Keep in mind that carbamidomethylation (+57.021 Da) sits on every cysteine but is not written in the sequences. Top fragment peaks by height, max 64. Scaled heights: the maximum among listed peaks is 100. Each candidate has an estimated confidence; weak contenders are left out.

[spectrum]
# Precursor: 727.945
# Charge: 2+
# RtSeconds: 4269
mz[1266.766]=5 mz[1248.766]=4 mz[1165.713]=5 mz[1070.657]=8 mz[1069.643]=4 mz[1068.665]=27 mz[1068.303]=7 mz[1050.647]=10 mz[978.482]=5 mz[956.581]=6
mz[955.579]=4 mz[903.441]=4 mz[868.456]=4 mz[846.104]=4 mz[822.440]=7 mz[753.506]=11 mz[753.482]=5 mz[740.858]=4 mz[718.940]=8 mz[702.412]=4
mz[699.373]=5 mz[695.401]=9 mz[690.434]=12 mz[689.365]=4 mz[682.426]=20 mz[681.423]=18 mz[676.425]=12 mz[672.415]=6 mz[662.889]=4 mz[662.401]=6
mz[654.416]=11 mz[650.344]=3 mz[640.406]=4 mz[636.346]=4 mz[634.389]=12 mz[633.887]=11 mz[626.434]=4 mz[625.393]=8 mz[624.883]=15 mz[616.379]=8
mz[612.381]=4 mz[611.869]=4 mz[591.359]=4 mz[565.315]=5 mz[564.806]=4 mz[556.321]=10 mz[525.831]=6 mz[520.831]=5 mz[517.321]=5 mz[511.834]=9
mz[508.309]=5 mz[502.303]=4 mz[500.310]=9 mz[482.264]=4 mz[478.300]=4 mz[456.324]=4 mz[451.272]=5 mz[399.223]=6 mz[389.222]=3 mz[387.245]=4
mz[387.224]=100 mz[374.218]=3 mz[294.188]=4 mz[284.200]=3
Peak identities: y4 = 387.22 | y5 +I = 500.31 | y7 +TT = 702.41 | b6 = 654.42 | b7 +V = 753.48 | b9 +TT = 955.58 | b9²⁺ = 478.30 | b10 +I = 1068.67 | b11 +P = 1165.71 | b12 +T = 1266.77 | b12²⁺ = 633.89 | b13²⁺ +I = 690.43 | y13-H2O²⁺ = 662.40 | y13-NH3²⁺ = 662.89 | b10-H2O = 1050.65 | b10-H2O²⁺ = 525.83 | b12-H2O = 1248.77 | b12-H2O²⁺ = 624.88 | b13-H2O²⁺ = 681.42 | p-H2O²⁺ = 718.94 | internal GEIV = 399.22 | b12²⁺ 13C = 634.39
Hits:
* LKLGEIVTTIPTIG, near certain
Calculated mass: 1453.8756 Da; Measured neutral mass: 1453.875 Da; Specificity: one end was not made by the enzyme; Residues the ladder does not order: L1-I6

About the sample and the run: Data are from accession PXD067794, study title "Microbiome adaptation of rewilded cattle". The biological source of the sample is Bos taurus. The sample: material: feces; setting: rewilded free-ranging herd, forest and coastal foraging; extract: microbial cell protein, in-gel tryptic digest. Proteins were digested with trypsin. Recorded on timsTOF Pro.